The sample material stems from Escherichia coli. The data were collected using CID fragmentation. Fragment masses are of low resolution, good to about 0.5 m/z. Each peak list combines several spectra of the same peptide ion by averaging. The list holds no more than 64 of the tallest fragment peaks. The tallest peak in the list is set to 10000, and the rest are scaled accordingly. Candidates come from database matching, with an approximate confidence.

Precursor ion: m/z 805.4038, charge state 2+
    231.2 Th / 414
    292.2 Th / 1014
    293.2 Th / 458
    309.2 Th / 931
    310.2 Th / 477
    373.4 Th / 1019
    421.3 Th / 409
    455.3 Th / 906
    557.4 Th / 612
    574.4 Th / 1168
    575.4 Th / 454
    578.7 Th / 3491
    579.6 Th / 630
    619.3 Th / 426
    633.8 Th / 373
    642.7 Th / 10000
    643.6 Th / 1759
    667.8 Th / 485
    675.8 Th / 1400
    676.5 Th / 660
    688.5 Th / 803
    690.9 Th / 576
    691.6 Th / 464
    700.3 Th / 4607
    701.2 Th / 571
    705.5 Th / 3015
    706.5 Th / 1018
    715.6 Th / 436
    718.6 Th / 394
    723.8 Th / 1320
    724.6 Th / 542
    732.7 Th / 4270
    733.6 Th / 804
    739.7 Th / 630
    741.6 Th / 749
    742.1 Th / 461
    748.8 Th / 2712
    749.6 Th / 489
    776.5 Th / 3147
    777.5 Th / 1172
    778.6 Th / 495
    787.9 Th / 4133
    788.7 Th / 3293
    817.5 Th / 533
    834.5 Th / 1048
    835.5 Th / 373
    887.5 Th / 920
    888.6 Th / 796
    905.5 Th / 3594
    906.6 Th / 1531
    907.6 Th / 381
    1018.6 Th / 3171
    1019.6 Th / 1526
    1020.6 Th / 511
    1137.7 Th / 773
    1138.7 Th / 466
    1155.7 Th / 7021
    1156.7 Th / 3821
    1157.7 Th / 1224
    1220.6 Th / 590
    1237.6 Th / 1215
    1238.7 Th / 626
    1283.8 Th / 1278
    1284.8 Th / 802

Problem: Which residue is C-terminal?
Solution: Lysine (K).

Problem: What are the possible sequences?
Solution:
1. NPDKHLEAGC[Carbamidomethyl]DLLK 0.99

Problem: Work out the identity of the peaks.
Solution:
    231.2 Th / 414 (?)
    292.2 Th / 1014 (?)
    293.2 Th / 458 (?)
    309.2 Th / 931 (b(3)-H2O)
    310.2 Th / 477 (?)
    373.4 Th / 1019 (y(3))
    421.3 Th / 409 (?)
    455.3 Th / 906 (b(4))
    557.4 Th / 612 (?)
    574.4 Th / 1168 (b(5)-H2O)
    575.4 Th / 454 (?)
    578.7 Th / 3491 (y(10)^2)
    579.6 Th / 630 (?)
    619.3 Th / 426 (?)
    633.8 Th / 373 (?)
    642.7 Th / 10000 (y(11)^2)
    643.6 Th / 1759 (?)
    667.8 Th / 485 (?)
    675.8 Th / 1400 (?)
    676.5 Th / 660 (?)
    688.5 Th / 803 (b(6)-NH3 or y(6)-NH3)
    690.9 Th / 576 (y(12)-H2O^2)
    691.6 Th / 464 (?)
    700.3 Th / 4607 (y(12)^2)
    701.2 Th / 571 (?)
    705.5 Th / 3015 (y(6) or b(6))
    706.5 Th / 1018 (?)
    715.6 Th / 436 (?)
    718.6 Th / 394 (?)
    723.8 Th / 1320 (?)
    724.6 Th / 542 (?)
    732.7 Th / 4270 (b(13)^2)
    733.6 Th / 804 (?)
    739.7 Th / 630 (?)
    741.6 Th / 749 (?)
    742.1 Th / 461 (?)
    748.8 Th / 2712 (y(13)^2)
    749.6 Th / 489 (?)
    776.5 Th / 3147 (y(7))
    777.5 Th / 1172 (y(7) isotope)
    778.6 Th / 495 (?)
    787.9 Th / 4133 (?)
    788.7 Th / 3293 (?)
    817.5 Th / 533 (b(7)-NH3)
    834.5 Th / 1048 (b(7))
    835.5 Th / 373 (b(7) isotope)
    887.5 Th / 920 (b(8)-H2O or y(8)-H2O)
    888.6 Th / 796 (?)
    905.5 Th / 3594 (y(8))
    906.6 Th / 1531 (y(8) isotope)
    907.6 Th / 381 (?)
    1018.6 Th / 3171 (y(9))
    1019.6 Th / 1526 (y(9) isotope)
    1020.6 Th / 511 (?)
    1137.7 Th / 773 (y(10)-H2O)
    1138.7 Th / 466 (?)
    1155.7 Th / 7021 (y(10))
    1156.7 Th / 3821 (y(10) isotope)
    1157.7 Th / 1224 (?)
    1220.6 Th / 590 (b(11)-NH3)
    1237.6 Th / 1215 (b(11))
    1238.7 Th / 626 (b(11) isotope)
    1283.8 Th / 1278 (y(11))
    1284.8 Th / 802 (y(11) isotope)

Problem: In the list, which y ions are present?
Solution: y3, y7, y8, y9, y10, y11, y12 and y13.

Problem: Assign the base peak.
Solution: It is y(11)^2 at m/z 642.7: the last 11 residues (KHLEAGCDLLK), charge 2+.